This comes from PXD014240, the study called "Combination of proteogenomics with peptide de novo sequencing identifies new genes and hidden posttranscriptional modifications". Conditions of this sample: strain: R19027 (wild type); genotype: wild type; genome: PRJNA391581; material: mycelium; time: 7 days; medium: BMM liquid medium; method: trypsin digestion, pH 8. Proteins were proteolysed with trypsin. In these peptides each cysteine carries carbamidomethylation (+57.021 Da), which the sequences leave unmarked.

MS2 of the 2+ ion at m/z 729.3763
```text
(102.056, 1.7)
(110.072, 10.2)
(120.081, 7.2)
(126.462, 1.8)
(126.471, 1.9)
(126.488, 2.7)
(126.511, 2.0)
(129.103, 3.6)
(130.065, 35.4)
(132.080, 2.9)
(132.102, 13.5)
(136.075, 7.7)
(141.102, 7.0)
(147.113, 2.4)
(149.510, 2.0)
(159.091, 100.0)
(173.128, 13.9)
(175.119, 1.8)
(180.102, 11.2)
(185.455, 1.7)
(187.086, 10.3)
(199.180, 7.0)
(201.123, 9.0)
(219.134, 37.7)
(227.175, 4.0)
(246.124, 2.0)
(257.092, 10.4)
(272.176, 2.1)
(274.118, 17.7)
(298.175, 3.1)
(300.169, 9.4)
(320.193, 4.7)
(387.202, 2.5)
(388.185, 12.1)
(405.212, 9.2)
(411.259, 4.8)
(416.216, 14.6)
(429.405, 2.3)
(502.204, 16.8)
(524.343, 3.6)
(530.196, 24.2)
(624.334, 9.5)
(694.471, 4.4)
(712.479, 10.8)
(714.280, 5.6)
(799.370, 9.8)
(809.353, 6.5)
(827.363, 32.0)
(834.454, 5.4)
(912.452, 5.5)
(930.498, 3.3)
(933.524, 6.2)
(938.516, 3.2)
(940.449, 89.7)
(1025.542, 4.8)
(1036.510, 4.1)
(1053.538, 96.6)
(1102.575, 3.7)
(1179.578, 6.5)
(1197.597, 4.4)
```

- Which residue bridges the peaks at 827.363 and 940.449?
  A difference of 113.086 is observed; it matches leucine or isoleucine (L/I), residue mass 113.084.

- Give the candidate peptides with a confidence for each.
  DYNHPSIIIWSL (high, 99%)

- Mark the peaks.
  132.10 y1 | 219.13 y2 | 405.21 y3 | 530.20 b4 | 714.28 b6 | 827.36 b7 | 940.45 b8 | 1053.54 b9 | 201.12 y2-H2O | 387.20 y3-H2O | 809.35 b7-H2O | 1036.51 b9-NH3 | 502.20 a4 | 799.37 a7 | 912.45 a8 | 1025.54 a9 | 199.18 int. II-CO | 227.18 int. II | 246.12 int. WS-CO | 272.18 int. IW-CO | 274.12 int. WS | 298.18 int. PSI | 300.17 int. IW | 411.26 int. PSII | 524.34 int. PSIII | 110.07 imm. H | 136.08 imm. Y | 159.09 imm. W

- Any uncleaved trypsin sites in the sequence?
  Zero.

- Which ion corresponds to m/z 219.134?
  m/z 219.134 is due to y2, that is, the last 2 residues (SL), charge 1+.

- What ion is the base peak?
  The peak at m/z 159.091 comes from imm. W, that is, the immonium ion of tryptophan.

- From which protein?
  beta-galactosidase (SMACR_06980, A0A8S8ZLJ7), residues 435 to 446.